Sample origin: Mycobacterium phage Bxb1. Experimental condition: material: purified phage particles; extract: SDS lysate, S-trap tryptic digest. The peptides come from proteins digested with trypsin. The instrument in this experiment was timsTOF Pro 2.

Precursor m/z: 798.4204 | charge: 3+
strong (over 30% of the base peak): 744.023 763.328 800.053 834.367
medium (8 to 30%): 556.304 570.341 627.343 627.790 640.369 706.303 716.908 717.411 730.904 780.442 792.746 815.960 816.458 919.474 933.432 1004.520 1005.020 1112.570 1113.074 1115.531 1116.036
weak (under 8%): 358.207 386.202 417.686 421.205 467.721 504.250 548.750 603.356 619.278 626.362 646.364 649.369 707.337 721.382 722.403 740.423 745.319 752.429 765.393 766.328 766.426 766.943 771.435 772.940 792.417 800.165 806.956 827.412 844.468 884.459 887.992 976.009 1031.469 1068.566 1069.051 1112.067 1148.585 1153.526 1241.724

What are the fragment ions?
y5: 504.25
y6: 619.28
y7: 706.30
y8: 763.33
y9: 834.37
y9++: 417.69
y10: 933.43
y11++: 548.75
y12: 1153.53
y13++: 627.79
y17++: 827.41
y19++: 919.47
y20++: 976.01
y21++: 1004.52
y23++: 1068.57
y24++: 1112.07
y25+++: 765.39
b5: 386.20
b7: 556.30
b8: 627.34
b9: 740.42
b13++: 570.34
b15++: 649.37
b16++: 730.90
b17++: 780.44
b18++: 815.96
b19++: 844.47
b20++: 887.99
y8-H2O: 745.32
b15-H2O++: 640.37
b16-NH3++: 722.40
b17-H2O++: 771.44
b18-H2O++: 806.96
a5: 358.21
parent-H2O+++: 792.42
parent-NH3+++: 792.75
TGYV internal: 421.21
b18++ isotope: 816.46
y21++ isotope: 1005.02
y24++ isotope: 1112.57
y24++ 2nd isotope: 1113.07

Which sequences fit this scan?
VASGAGIALSKLATGYVAGSDNSGAR (prob. 0.99)